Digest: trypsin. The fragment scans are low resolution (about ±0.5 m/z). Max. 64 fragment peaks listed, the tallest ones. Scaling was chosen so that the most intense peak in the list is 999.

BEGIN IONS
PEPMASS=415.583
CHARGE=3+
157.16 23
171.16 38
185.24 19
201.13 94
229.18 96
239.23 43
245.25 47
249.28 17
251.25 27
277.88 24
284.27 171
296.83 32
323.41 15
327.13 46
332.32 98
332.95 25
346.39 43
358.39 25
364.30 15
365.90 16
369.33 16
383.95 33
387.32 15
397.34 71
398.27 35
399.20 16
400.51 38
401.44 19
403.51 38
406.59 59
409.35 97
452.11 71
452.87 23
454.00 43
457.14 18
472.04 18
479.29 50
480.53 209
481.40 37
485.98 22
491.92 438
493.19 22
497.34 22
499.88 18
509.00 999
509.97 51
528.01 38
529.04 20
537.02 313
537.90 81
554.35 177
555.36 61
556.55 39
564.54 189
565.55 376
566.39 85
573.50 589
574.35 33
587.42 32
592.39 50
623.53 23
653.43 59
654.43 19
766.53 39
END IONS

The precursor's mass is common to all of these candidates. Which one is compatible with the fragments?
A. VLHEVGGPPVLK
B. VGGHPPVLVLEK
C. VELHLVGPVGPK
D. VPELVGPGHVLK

C, i.e. VELHLVGPVGPK.

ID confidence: 99%
Fragment assignments:
y10++ 509.00
y11++ 573.50
y11-H2O++ 564.54
y6 554.35
y3-NH3 284.27
b2 229.18
a2 201.13
y6 M+1 555.36
y7 653.43
b5 592.39
b6++ 346.39
y8 766.53
y8++ 383.95
y6++ 277.88
y5 497.34
y7 M+1 654.43